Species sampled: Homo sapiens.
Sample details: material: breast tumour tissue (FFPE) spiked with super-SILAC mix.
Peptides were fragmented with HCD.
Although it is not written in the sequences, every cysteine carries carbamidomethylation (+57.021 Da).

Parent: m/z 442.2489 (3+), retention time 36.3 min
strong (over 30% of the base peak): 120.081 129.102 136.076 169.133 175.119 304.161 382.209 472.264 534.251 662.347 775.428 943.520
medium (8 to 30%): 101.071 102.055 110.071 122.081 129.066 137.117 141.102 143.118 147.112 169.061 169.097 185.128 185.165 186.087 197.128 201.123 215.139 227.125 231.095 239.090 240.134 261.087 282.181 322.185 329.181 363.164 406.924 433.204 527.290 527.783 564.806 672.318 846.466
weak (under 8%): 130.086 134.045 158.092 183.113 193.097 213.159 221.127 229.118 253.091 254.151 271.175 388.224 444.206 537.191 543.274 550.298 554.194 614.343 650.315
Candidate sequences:
1. PVGQPALKTEER	almost certain
Modified residues: none | Elemental formula: C57H97N17O19 | Theoretical neutral mass: 1323.7147 Da | Share of listed intensity explained: 57% | From protein: Activator of 90 kDa heat shock protein ATPase homolog 1 (AHSA1, O95433) | Position in protein: 175-186 | Species: Homo sapiens | Residues the ladder does not order: none
Ions assigned: Q immonium = 101.071; E immonium = 102.055; int PA-28 = 141.102; y1-17 = 158.092; int PA = 169.097; a2 = 169.133; y1 = 175.119; int AL = 185.128; int GQ = 186.087; b2 = 197.128; b3 = 254.151; int PAL = 282.181; y2 = 304.161; b4 = 382.209; y6^2 = 388.224; y3 = 433.204; y8^2 = 472.264; y9-18^2 = 527.290; y9-17^2 = 527.783; y4 = 534.251; b6 = 550.298; y10^2 = 564.806; y11^2 = 614.343; y5 = 662.347; y6 = 775.428; y7 = 846.466; y8 = 943.520